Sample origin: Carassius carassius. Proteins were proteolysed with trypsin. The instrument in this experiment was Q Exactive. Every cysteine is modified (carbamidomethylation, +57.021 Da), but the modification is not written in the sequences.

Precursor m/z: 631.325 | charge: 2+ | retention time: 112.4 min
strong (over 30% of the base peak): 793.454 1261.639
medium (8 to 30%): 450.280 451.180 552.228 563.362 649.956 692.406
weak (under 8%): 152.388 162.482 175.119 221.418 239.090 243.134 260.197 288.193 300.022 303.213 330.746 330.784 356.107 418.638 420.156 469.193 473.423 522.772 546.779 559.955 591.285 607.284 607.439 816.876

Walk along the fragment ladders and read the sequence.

Converting the precursor at m/z 631.325 (2+) to neutral mass gives 1260.635 Da.

From a start of water plus a proton (19.018), the y ions read from the C-terminal end:
y1 175.119: +156.101 = R
y2 303.213: +128.094 = K
y3 450.280: +147.067 = F
y4 563.362: +113.082 = L/I
y5 692.406: +129.044 = E
y6 793.454: +101.048 = T
From the last y ion to the whole peptide (MH+): 468.19 = a stretch of undetermined residues

b series read N-terminus first; origin at a proton (1.007):
b? 356.107: +355.100 = a stretch of undetermined residues
b? 469.193: +113.086 = L/I

Result: (355.100 Da)LTELFKR, incomplete where a mass is shown. I and L are not distinguished.

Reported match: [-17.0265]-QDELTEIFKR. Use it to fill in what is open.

[-17.0265]-QDE weighs 355.102, for the gap of 355.100.
Peptide mass: 1260.635 Da (calculated).

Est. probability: 0.99
Fragment matches:
ion	m/z
y1	175.12
int. EL	243.13
y2	303.21
b3	356.11
y3	450.28
b4-H2O	451.18
b4	469.19
b5-H2O	552.23
y4	563.36
y5	692.41
y6	793.45
precursor	1261.64